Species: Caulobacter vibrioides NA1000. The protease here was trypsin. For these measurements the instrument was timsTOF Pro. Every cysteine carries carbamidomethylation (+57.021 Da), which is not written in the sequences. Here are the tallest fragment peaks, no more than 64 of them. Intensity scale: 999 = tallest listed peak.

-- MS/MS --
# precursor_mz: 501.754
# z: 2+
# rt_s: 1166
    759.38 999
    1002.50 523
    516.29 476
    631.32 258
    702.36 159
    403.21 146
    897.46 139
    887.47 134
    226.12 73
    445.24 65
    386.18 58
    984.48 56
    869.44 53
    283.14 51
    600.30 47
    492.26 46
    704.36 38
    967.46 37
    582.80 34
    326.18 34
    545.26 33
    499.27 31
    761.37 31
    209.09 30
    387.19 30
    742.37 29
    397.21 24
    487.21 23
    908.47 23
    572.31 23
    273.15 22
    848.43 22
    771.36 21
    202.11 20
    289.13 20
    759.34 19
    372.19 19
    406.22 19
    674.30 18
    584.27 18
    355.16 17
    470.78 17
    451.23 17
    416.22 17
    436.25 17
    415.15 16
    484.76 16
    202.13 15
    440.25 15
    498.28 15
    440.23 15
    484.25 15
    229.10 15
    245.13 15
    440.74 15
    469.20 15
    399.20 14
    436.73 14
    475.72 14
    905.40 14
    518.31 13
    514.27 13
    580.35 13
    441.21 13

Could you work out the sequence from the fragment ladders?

Charge 2+ and m/z 501.754 put the neutral mass of the precursor at 1001.493 Da.

y-ion series, C-terminus onward, starting at 19.018 (water plus a proton):
y? 403.21: +384.19 = a gap, left open
y? 516.29: +113.08 = L/I
y? 631.32: +115.03 = D
y? 702.36: +71.04 = A
y? 759.38: +57.02 = G
y? 887.47: +128.09 = K
Delta mass, final y ion to intact peptide (MH+): 115.03 = D

b series from the N-terminal end, starting value H+ (1.007):
b? 372.19: +371.18 = a gap, left open
b? 487.21: +115.02 = D
b? 600.30: +113.09 = L/I
From: last b ion; to: whole peptide (MH+ - H2O); difference: 384.19 = a gap, left open

These steps get as far as DKGADL(384.19 Da), leaving the gaps open. Leu and Ile weigh the same, so both are written L.

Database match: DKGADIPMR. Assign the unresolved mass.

Gap 384.19 -> PMR (384.194)
Its calculated mass is 1001.496 Da, and the precursor gives 1001.493.

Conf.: 0.99
Matched peaks:
* 759.38 = y_7
* 1002.50 = prec
* 516.29 = y_4
* 631.32 = y_5
* 702.36 = y_6
* 403.21 = y_3
* 887.47 = y_8
* 226.12 = b_2-H2O
* 283.14 = b_3-H2O
* 600.30 = b_6
* 499.27 = y_4-NH3
* 397.21 = ADIP internal
* 487.21 = b_5
* 273.15 = a_3
* 289.13 = y_2-NH3
* 372.19 = b_4
* 355.16 = b_4-NH3
* 498.28 = y_4-H2O
* 229.10 = PM internal
* 469.20 = b_5-H2O